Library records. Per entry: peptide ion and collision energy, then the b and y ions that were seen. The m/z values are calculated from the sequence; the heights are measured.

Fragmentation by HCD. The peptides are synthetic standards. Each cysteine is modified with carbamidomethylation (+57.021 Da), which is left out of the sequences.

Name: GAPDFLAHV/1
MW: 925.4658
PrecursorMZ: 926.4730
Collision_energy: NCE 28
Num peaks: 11
255.145 999 y2
326.182 518 y3
341.146 56 b4
439.266 185 y4
488.214 134 b5
586.335 204 y5
601.298 227 b6
672.335 279 b7
701.362 34 y6
798.414 581 y7
809.394 684 b8

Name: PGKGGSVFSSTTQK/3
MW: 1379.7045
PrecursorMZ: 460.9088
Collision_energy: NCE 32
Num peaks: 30
147.113 100 y1
155.081 34 b2
199.113 11 b5(2+)
242.629 14 b6(2+)
275.171 152 y2
282.653 8 y5(2+)
283.176 192 b3
292.164 62 b7(2+)
326.169 11 y6(2+)
340.198 39 b4
365.698 17 b8(2+)
376.219 230 y3
397.219 71 b5
399.703 27 y7(2+)
409.214 16 b9(2+)
452.730 4 b10(2+)
477.267 212 y4
484.251 141 b6
503.254 5 b11(2+)
564.299 479 y5
583.320 365 b7
613.822 5 y12(2+)
642.333 42 y13(2+)
651.331 999 y6
730.388 46 b8
798.399 341 y7
817.420 9 b9
897.468 7 y8
904.452 4 b10
1098.543 14 y11

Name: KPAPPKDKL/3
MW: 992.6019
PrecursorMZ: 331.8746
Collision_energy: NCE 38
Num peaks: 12
132.102 128 y1
226.155 999 b2
260.197 361 y2
297.192 369 b3
300.689 65 y5(2+)
349.216 259 y6(2+)
375.224 377 y3
394.245 99 b4
503.319 296 y4
600.372 897 y5
697.424 725 y6
768.461 57 y7

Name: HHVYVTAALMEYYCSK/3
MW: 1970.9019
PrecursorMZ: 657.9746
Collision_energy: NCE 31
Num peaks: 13
147.113 524 y1
394.175 410 y3
404.709 185 b7(2+)
440.227 355 b8(2+)
537.257 106 b4
557.239 184 y4
720.302 429 y5
808.410 190 b7
849.345 692 y6
879.447 999 b8
980.385 731 y7
992.531 187 b9
1093.469 139 y8

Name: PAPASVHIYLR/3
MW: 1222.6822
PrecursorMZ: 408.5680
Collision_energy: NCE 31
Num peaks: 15
169.097 999 b2
175.119 567 y1
288.203 755 y2
337.187 167 b4
351.208 512 y5(2+)
444.259 310 y7(2+)
451.266 549 y3
479.777 342 y8(2+)
528.303 996 y9(2+)
563.822 172 y10(2+)
564.350 511 y4
701.409 591 y5
800.478 154 y6
887.510 404 y7
958.547 235 y8

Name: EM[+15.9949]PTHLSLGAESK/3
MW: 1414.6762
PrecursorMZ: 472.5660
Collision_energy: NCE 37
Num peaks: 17
147.113 308 y1
234.145 999 y2
277.085 98 b2
306.626 26 b5(2+)
363.187 194 y3
374.138 16 b3
434.225 140 y4
471.256 326 y9(2+)
491.246 684 y5
521.780 83 y10(2+)
570.306 79 y11(2+)
604.330 285 y6
612.245 28 b5
691.362 682 y7
804.446 387 y8
941.505 94 y9
1042.553 40 y10

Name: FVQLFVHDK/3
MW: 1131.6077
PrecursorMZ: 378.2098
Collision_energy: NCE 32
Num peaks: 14
147.113 161 y1
200.103 23 y3(2+)
247.144 134 b2
249.637 22 y4(2+)
262.140 458 y2
323.171 98 y5(2+)
375.203 134 b3
379.713 20 y6(2+)
399.199 999 y3
488.287 29 b4
498.267 407 y4
645.336 441 y5
758.420 210 y6
886.478 20 y7

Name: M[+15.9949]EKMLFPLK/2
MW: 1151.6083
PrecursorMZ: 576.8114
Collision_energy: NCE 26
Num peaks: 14
147.113 931 y1
260.197 167 y2
277.085 268 b2
357.250 999 y3
438.772 172 y7(2+)
447.217 307 b7(2+)
504.318 353 y4
536.221 121 b4
617.402 181 y5
649.305 231 b5
748.443 562 y6
796.373 808 b6
876.538 431 y7
1006.510 505 b8